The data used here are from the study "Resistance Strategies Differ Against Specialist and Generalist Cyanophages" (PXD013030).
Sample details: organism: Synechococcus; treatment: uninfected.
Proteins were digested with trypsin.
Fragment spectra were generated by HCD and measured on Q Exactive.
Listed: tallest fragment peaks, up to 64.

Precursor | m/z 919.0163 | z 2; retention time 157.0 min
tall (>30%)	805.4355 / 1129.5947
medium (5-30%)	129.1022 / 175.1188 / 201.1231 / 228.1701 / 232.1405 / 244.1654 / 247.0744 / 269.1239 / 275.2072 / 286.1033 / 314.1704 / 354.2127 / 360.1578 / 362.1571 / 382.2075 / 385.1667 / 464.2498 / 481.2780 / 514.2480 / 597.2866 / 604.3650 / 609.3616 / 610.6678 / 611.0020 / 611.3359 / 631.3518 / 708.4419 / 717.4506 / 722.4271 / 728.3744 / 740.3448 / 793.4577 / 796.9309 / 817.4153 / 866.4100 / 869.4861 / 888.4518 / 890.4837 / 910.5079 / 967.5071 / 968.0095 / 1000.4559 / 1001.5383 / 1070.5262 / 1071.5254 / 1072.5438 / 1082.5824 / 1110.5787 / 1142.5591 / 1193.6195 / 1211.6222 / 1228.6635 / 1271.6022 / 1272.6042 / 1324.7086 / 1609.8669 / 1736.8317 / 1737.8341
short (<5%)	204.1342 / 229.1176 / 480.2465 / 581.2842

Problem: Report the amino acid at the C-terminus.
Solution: The residue is arginine (R).

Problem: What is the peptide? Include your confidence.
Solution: VKPGNLVGAIAGETGLQGR
Probability: 0.99
Other candidates: none

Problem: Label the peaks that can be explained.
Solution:
- 175.1188: y1 +R
- 232.1405: y2 +G
- 631.3518: y6
- 817.4153: y8 +GE
- 888.4518: y9 +A
- 1001.5383: y10 +I
- 1129.5947: y12 +GA
- 1228.6635: y13 +V
- 1609.8669: y17
- 805.4355: y17 2+
- 869.4861: y18 2+ +K
- 228.1701: b2 +VK
- 708.4419: b7
- 1324.7086: y14-NH3
- 910.5079: parent-NH3 2+
- 269.1239: internal-PGN
- 382.2075: internal-PGNL
- 481.2780: internal-PGNLV

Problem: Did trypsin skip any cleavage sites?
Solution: None.

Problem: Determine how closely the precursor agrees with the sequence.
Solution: theoretical_mz=919.0181; error=-2.0 ppm.

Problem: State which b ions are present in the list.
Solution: b2 and b7.